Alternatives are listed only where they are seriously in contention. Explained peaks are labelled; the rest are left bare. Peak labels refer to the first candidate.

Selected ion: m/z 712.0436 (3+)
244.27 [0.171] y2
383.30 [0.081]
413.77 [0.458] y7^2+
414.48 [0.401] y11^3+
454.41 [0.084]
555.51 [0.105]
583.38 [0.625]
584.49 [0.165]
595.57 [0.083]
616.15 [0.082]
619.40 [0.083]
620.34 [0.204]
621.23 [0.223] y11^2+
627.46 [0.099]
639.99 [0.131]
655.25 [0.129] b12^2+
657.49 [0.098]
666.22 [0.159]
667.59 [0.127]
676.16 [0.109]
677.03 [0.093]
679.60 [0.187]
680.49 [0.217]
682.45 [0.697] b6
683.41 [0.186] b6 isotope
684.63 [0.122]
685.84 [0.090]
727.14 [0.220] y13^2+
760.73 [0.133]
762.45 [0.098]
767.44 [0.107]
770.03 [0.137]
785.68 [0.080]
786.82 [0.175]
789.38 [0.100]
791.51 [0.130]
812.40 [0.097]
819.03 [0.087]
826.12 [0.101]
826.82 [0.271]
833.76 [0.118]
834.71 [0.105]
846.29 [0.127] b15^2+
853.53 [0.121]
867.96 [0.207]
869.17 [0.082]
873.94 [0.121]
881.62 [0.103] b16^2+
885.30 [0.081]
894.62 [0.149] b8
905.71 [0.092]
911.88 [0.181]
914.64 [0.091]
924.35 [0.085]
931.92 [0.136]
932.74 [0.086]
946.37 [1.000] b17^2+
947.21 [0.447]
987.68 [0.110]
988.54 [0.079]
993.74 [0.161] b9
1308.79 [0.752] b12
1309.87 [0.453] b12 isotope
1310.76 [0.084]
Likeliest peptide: ITVRPDPDVLSDPREAEPK
Match probability: 0.90
Other candidates: none in contention
Calculated monoisotopic mass: 2133.1066 Da; Precursor mass error: +1.1 ppm; Share of listed intensity explained: 44%; Bond coverage: 7 of 18; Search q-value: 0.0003; Protein match: Transcription termination factor FttA (fttA, A0A8T5D1J0); Position in protein: 63-81; Neutral mass: 2133.109 Da; Order taken from the database: I1-D6, P7-D8, L10-D12, P13-E15, P18-K19

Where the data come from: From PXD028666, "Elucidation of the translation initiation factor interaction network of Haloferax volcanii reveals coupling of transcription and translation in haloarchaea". Organism: Haloferax volcanii. The study maps the protein-protein interaction network of archaeal translation initiation factors and RNA polymerase subunits in Haloferax volcanii. N-terminally His6-tagged baits were overproduced in deletion or wild-type strains, affinity isolated under high salt, and co-isolated proteins identified by LC-MS/MS, with DHFR-overproducing and empty-vector strains as negative controls, in three biological replicates. Nickel-chelating Sepharose affinity eluates dialyzed, trypsin digested, C18 desalted; nanoLC on 50 cm C18 column, Orbitrap Velos Pro, data-dependent CID or HCD MS/MS; Proteome Discoverer SEQUEST search. Recorded for this sample: material: cytoplasmic extract, nickel affinity eluate; extract: His6-tag co-affinity isolation, tryptic digest. For digestion, trypsin was used. MS2 spectra: CID, acquired on LTQ Orbitrap Velos. Expect fragment mass errors of up to 0.5 m/z.